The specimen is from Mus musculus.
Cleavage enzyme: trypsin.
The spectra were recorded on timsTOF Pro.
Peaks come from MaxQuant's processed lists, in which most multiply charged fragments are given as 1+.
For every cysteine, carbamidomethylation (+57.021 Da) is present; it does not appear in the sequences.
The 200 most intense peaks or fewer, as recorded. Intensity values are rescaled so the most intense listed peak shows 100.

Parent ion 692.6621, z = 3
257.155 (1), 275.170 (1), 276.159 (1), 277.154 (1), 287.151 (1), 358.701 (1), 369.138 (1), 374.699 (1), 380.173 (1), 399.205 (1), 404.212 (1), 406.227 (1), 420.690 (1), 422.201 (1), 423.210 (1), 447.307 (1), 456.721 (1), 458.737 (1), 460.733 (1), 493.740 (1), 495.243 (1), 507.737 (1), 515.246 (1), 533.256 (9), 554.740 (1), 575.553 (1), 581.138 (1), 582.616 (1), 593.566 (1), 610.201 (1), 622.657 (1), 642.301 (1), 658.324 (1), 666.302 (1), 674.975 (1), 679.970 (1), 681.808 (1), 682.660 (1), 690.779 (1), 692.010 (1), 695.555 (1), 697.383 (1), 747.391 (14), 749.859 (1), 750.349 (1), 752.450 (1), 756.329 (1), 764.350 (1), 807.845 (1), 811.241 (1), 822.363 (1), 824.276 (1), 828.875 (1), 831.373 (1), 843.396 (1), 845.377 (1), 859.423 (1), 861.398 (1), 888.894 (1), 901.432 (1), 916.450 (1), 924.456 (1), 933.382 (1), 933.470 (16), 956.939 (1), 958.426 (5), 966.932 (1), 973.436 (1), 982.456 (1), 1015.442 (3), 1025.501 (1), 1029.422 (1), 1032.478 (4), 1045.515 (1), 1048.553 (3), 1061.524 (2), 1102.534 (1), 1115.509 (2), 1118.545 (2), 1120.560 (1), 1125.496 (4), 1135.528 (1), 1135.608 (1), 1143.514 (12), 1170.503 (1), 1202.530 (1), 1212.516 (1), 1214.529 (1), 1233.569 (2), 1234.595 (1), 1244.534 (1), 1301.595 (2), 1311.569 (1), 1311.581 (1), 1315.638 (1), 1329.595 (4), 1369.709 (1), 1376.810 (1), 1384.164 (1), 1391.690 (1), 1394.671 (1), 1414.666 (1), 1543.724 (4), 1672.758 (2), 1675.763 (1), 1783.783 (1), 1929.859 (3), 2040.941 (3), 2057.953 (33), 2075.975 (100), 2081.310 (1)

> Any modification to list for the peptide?
Yes, this peptide has hydroxyisobutyrylation on K11.

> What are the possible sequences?
LWREEEDGQWK[hydroxyisobutyryl]EEQK
Assignment confidence: strong, 90%
Other possibilities: none close

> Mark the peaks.
275.17 is y2, 404.21 is y3, 422.20 is b6++, 515.25 is y4-H2O, 533.26 is y4, 658.32 is int(QWK[hydroxyisobutyryl]E), 681.81 is y10++, 747.39 is y5, 843.40 is b6, 888.89 is y13++, 916.45 is y6-NH3, 933.47 is y6, 958.43 is b7, 973.44 is y14-NH3++, 1015.44 is b8, 1061.52 is y7, 1115.51 is a9, 1118.55 is y8, 1125.50 is b9-H2O, 1143.51 is b9, 1233.57 is y9, 1301.60 is a10, 1311.57 is b10-H2O, 1329.60 is b10, 1543.72 is b11, 1672.76 is b12, 1783.78 is b13-H2O, 1929.86 is b14, 2075.98 is p

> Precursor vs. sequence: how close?
We calculate m/z 692.6605, so the error is +2.3 ppm.

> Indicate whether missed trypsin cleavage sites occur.
Total missed: 1 (after R3).

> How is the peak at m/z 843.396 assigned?
Ion: b6. m/z: 843.396. Corresponds to the first 6 residues (LWREEE), charge 1+.